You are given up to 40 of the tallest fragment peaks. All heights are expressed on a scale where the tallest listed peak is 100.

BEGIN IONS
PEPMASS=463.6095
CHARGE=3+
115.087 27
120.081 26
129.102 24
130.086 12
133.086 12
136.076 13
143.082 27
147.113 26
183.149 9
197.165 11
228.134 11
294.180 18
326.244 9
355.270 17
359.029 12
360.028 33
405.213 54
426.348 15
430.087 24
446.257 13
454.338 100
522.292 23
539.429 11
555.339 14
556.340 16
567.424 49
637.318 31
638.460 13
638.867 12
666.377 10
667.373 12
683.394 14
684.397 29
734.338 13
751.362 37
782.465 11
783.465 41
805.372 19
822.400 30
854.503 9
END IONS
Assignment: KLLVIANDVT[+27.9949]FK, 0.90
Calculated monoisotopic mass: 1387.8075 Da; Mass error: -0.6 ppm; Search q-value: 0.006
Explained peaks: y1 147.113; y2 294.180; y4 522.292; y5 637.318; y6 751.362; y7 822.400; b3 355.270; b4 454.338; b5 567.424; b6 638.460; y1-H2O 129.102; y1-NH3 130.086; y3-H2O 405.213; y6-NH3 734.338; y7-NH3 805.372; a5 539.429; internal LLV 326.244; Imm-F 120.081

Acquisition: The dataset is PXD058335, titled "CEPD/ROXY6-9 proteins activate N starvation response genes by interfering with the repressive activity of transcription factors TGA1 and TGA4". Sample: Arabidopsis thaliana. Sample conditions: strain: Col-0; material: root; treatment: biotin 150 µM, 1 h; extract: streptavidin pull-down of biotinylated proteins. Enzyme: trypsin. Measured on Q Exactive HF. Multiply charged fragments may be listed at their singly charged m/z, since the data were charge-deconvoluted.